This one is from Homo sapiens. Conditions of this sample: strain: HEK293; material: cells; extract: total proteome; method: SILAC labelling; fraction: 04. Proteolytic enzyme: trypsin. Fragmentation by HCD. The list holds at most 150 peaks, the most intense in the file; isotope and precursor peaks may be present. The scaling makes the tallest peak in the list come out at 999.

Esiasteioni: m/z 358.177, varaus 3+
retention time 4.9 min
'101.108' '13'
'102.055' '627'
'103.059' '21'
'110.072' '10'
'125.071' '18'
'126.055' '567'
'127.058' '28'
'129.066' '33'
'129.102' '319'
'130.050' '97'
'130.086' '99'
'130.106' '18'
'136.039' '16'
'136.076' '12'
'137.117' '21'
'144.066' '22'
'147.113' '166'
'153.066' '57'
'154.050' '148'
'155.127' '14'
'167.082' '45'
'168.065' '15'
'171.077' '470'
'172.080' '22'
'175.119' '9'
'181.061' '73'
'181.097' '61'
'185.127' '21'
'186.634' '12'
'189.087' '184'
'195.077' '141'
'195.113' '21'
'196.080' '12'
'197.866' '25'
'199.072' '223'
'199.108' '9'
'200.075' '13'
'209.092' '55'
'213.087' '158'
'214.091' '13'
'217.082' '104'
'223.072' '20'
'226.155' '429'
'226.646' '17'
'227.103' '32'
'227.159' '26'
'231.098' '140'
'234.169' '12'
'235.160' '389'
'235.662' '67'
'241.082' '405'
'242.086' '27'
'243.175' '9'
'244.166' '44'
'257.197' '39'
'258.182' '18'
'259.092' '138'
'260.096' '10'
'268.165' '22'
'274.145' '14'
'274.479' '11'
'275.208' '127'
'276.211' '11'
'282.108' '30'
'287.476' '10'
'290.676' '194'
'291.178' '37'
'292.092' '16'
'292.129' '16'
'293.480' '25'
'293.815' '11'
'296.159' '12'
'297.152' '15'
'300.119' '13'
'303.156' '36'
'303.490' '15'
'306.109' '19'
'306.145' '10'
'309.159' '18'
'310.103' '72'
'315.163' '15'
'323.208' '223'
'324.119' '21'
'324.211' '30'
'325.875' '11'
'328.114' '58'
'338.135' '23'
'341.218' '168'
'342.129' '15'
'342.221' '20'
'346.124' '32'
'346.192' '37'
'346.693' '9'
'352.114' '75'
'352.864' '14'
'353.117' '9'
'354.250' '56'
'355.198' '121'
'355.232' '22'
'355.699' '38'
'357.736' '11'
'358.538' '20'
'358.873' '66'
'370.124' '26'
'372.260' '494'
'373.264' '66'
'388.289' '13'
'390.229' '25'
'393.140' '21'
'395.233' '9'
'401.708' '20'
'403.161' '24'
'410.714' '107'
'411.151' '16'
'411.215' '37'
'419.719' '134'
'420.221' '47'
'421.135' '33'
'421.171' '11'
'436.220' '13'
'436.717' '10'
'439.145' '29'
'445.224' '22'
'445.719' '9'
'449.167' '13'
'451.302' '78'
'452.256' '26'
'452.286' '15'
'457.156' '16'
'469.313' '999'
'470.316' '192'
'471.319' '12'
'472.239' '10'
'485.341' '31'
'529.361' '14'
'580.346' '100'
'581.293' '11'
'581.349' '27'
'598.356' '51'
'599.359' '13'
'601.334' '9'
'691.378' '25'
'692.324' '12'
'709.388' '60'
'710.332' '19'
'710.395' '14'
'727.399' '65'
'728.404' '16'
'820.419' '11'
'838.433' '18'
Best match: ESEEEPPKK, probability 99%
Explained intensity: 66%
Source protein: Protein DEK (DEK, P35659)
Organism: Homo sapiens
Measured neutral mass: 1071.509 Da
Peak assignments: y(4) 469.313, a(1) 102.055, y(3) 372.260, internal PK 226.155, internal EE-H2O 241.082, y(4)(2+) 235.160, y(1)-H2O 129.102, b(2)-H2O 199.072, internal PPK 323.208, y(5)-H2O(2+) 290.676, y(4) iso1 470.316, a(2) 189.087, y(1) 147.113, internal EE-CO 231.098, internal EE 259.092, y(7)-H2O(2+) 419.719, y(2) 275.208, y(6)-H2O(2+) 355.198, b(2) 217.082, y(5)-H2O 580.346, y(1)-NH3 130.086, y(4)-H2O 451.302, y(4)(2+) iso1 235.662, y(3) iso1 373.264, y(6) 727.399, y(6)-H2O 709.388, b(3)-H2O 328.114, y(3)-H2O 354.250, internal EP-H2O 209.092, y(5) 598.356, y(7)-H2O(2+) iso1 420.221, y(2)-H2O 257.197, y(6)-H2O(2+) iso1 355.699, y(5)-H2O(2+) iso1 291.178, internal EP 227.103, b(3) 346.124, internal PPK iso1 324.211, y(5)-H2O iso1 581.349, internal EE-H2O iso1 242.086, internal PK iso1 227.159, y(3)-NH3 355.232, internal PP 195.113, a(1) iso1 103.059, y(7)-H2O 838.433, y(1)-H2O iso1 130.106, y(2)-NH3 258.182, y(4)-NH3(2+) 226.646, y(6) iso1 728.404, b(4)-H2O 457.156, y(8)(3+) 315.163, y(4)-NH3 452.286, y(6)-H2O iso1 710.395, immonium K 101.108, b(2)-H2O iso1 200.075, y(5) iso1 599.359, y(4) iso2 471.319, y(3)(2+) 186.634, y(2) iso1 276.211, internal EE iso1 260.096, y(8)(2+) 472.239, internal EP-CO 199.108